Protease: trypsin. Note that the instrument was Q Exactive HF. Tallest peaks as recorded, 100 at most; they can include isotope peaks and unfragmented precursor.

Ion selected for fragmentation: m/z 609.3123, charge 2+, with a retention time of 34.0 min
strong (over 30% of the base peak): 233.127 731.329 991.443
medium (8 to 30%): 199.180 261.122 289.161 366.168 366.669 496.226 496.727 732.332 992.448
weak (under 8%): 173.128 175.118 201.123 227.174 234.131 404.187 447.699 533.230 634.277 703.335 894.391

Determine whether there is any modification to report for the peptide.
Yes; deamidation on N8.

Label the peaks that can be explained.
175.118: y1+, 199.180: a2+, 227.174: b2+, 233.127: internal PY-CO, 234.131: internal PY-CO iso1, 261.122: internal PY, 289.161: y3+, 366.168: y7++, 366.669: y7++ iso1, 404.187: y4+, 447.699: y8++, 496.226: y9++, 496.727: y9++ iso1, 533.230: y5+, 634.277: y6+, 731.329: y7+, 732.332: y7+ iso1, 894.391: y8+, 991.443: y9+, 992.448: y9+ iso1

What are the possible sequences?
LLPYPTEN(deam)GGR (confidence 99%)

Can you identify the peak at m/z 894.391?
Assignment for m/z 894.391: y8+, i.e. the last 8 residues (YPTENGGR), charge 1+.

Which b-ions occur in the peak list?
b2.

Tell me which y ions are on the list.
y1, y3, y4, y5, y6, y7, y8 and y9.